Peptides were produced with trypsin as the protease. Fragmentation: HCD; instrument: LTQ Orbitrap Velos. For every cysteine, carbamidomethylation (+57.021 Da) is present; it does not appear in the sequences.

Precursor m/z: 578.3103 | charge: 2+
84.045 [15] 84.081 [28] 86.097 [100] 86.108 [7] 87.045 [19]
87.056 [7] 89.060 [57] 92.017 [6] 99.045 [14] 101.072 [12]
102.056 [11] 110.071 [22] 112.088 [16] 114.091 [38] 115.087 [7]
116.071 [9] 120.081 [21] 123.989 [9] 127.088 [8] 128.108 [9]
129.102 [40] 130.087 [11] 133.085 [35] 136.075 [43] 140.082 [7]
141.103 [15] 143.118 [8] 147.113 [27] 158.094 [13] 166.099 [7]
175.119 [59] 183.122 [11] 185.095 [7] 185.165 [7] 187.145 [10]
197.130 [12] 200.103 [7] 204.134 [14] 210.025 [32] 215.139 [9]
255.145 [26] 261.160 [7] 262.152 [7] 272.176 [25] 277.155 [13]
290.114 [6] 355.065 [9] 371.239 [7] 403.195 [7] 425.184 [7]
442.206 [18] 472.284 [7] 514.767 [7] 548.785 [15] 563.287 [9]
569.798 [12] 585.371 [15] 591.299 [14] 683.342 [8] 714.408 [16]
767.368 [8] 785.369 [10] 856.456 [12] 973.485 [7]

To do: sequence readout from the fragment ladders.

Precursor at m/z 578.3103 and 2+, hence neutral mass 1154.606 Da.

y fragments, read from the C-terminus, starting with one water and one proton (19.018):
y1 175.119: +156.101 = R
y2 272.176: +97.057 = P
y3 371.239: +99.063 = V
y4 472.284: +101.045 = T
y5 585.371: +113.087 = L/I
y6 714.408: +129.037 = E
y? 973.485: +259.077 = residues not identified by this step
Subtract the last y ion from the whole peptide (MH+): 182.13 = R with the terminal +26.02

With a proton (1.007) as the starting point, the b ladder from the N-terminus reads:
b1 183.122: +182.115 = R with the terminal +26.02
b? 442.206: +259.084 = possibly C(+57.02) + V, or M + Q (order not shown)
b? 785.369: +343.163 = residues not identified by this step
Taking water and the last b ion from MH+ leaves 352.23 = residues not identified by this step

From these steps alone: (+26.02)-R[gap 259.084]ELTVPR. Read L as L or I.

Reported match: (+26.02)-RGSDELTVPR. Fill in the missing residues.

GSD weighs 259.080, for the gap of 259.084.
Calculated mass 1154.604 Da; observed 1154.606 Da.

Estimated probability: 90%
Fragment ions: 86.10: imm(L/I); 175.12: y1; 255.15: y2-NH3; 272.18: y2; 442.21: b4; 112.09: imm(R-NH3); 714.41: y6; 84.05: imm(E-H2O); 585.37: y5; 158.09: y1-NH3; 569.80: parent-NH3 2+; 183.12: b1; 102.06: imm(E); 785.37: b7; 767.37: b7-H2O; 371.24: y3; 973.49: y9; 425.18: b4-NH3; 472.28: y4